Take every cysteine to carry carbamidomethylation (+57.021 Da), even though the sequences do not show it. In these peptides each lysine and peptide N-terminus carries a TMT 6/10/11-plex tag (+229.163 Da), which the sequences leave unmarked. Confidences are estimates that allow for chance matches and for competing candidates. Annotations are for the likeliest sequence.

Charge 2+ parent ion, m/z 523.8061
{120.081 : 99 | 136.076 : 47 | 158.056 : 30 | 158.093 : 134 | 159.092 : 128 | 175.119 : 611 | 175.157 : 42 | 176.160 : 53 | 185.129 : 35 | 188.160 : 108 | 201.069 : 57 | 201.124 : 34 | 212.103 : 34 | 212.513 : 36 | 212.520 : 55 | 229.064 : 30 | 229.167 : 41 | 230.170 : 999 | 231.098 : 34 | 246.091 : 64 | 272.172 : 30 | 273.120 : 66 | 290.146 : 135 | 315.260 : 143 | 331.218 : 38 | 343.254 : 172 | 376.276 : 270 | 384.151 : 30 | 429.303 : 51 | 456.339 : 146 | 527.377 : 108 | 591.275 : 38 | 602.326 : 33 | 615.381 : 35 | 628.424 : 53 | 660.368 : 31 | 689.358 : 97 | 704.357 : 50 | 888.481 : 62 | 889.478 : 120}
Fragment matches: y(1) (175.119); y(2) (290.146); y(5) (591.275); y(6) (704.357); b(1) (343.254); b(2) (456.339); b(3) (527.377); b(4) (628.424); y(1)-NH3 (158.093); y(2)-NH3 (273.120); a(1) (315.260); tag ion (230.170)
Top candidate: ILATEDR
Estimated confidence: 0.99
Chemical formula: C42[13C]4H80N11[15N]O15; Monoisotopic mass: 1045.5971 Da; Precursor mass error: +0.6 ppm; Bond coverage: 6 of 6; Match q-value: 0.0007; Observed mass: 1045.598 Da

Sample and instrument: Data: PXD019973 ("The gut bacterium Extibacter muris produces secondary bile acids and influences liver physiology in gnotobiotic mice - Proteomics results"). Taxon: Mus musculus. Sample details: material: liver. Protein cleavage by trypsin. The mass spectrometer used for acquisition was Q Exactive HF.